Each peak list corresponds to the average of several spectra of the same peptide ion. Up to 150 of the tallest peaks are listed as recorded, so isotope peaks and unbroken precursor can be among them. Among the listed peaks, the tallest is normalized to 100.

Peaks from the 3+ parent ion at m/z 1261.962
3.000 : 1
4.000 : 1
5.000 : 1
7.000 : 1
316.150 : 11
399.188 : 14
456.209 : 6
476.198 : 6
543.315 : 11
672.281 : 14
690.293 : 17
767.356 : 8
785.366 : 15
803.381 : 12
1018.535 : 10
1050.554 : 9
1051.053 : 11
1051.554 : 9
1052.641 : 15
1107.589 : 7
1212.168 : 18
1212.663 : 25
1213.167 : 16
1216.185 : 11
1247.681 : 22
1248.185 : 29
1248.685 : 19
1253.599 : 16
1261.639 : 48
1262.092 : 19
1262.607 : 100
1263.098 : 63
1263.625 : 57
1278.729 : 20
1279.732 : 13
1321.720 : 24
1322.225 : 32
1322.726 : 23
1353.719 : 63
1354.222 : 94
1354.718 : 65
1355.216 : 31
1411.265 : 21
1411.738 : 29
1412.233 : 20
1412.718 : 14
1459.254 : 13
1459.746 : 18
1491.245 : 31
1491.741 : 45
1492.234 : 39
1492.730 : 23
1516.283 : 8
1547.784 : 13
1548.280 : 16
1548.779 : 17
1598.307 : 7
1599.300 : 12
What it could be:
- DVTTGDTLC[Carbamidomethyl]DPDAPIILERM[Oxidation]EFPEPVISIAVEPK (prob. 90%)
Modifications: carbamidomethylation on C9 and oxidation on M20
Monoisotopic mass: 3782.8634 Da
Intensity explained: 69%
Protein's organism: Escherichia coli
Peaks accounted for:
b3	316.150
b4-18	399.188
b5-18	456.209
y5	543.315
b7-18	672.281
b7	690.293
b8-18	785.366
b8	803.381
y18^2	1050.554
y18^2 iso1	1051.053
y18^2 iso2	1051.554
y10	1052.641
y21^2	1212.168
y21^2 iso1	1212.663
y21^2 iso2	1213.167
y22^2	1247.681
y22^2 iso1	1248.185
y22^2 iso2	1248.685
b22^2	1253.599
y12	1278.729
y12 iso1	1279.732
y24-64^2	1321.720
y24-64^2 iso1	1322.225
y24-64^2 iso2	1322.726
y24^2	1353.719
y24^2 iso1	1354.222
y24^2 iso2	1354.718
y24^2 iso3	1355.216
y25^2	1411.265
y26-64^2	1459.254
y26-64^2 iso1	1459.746
y26^2	1491.245
y26^2 iso1	1491.741
y26^2 iso2	1492.234
y26^2 iso3	1492.730
y27^2	1547.784
y27^2 iso1	1548.280
y27^2 iso2	1548.779
y28^2	1598.307

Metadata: The sample derives from Escherichia coli. Fragment ions were generated by HCD.